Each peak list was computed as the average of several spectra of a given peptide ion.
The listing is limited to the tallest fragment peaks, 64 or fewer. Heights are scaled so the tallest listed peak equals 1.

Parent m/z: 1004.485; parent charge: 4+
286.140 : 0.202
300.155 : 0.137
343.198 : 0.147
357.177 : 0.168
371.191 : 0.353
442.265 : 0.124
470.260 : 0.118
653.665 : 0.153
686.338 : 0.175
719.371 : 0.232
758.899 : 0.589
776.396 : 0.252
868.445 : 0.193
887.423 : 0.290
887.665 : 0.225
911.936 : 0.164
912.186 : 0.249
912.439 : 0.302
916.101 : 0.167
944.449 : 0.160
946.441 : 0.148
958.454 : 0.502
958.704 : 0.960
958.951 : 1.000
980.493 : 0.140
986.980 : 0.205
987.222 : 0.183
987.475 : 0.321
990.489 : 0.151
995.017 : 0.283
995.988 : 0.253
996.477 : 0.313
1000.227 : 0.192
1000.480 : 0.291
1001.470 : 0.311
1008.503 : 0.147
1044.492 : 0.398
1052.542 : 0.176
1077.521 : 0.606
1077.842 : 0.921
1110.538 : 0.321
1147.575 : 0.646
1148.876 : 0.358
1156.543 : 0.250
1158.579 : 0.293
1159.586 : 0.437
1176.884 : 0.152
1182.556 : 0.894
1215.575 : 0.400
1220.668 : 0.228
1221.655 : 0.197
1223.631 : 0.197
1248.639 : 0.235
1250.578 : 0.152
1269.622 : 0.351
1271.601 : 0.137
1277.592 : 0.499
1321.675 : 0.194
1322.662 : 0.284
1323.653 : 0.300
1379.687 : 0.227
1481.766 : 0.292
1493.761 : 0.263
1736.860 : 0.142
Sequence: AIGEVTDVVEKEMYTFEDRNGDSLTLRPEGTAGC[Carbamidomethyl]VR
P(correct): 90%
PTMs: carbamidomethylation on C34
Elemental formula: C169H272N48O61S2
Theoretical neutral mass: 4013.9099 Da
Intensity explained: 51%
Cleavages seen: 11 of 35
From protein: Histidine--tRNA ligase (hisS, P60906)
Fragment annotation: int GEV = 286.140, int IGE = 300.155, a(4) = 343.198, b(4) = 371.191, a(5) = 442.265, b(5) = 470.260, y(18)^3+ = 653.665, b(7) = 686.338, y(14)^2+ = 758.899, y(9) = 946.441, y(34)^4+ = 958.454, y(34)^4+ 13C = 958.704, y(34)^4+ 13C2 = 958.951, precursor-NH3^4+ = 1000.227, precursor-NH3^4+ 13C = 1000.480, y(26)^3+ = 1001.470, y(27)^3+ = 1044.492, y(28)^3+ = 1077.521, y(28)^3+ 13C = 1077.842, y(29)^3+ = 1110.538, y(30)^3+ = 1148.876, y(31)^3+ = 1182.556, y(32)^3+ = 1215.575, y(34)^3+ = 1277.592

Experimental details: The sample analysed here came from Escherichia coli. Fragmentation was carried out by HCD.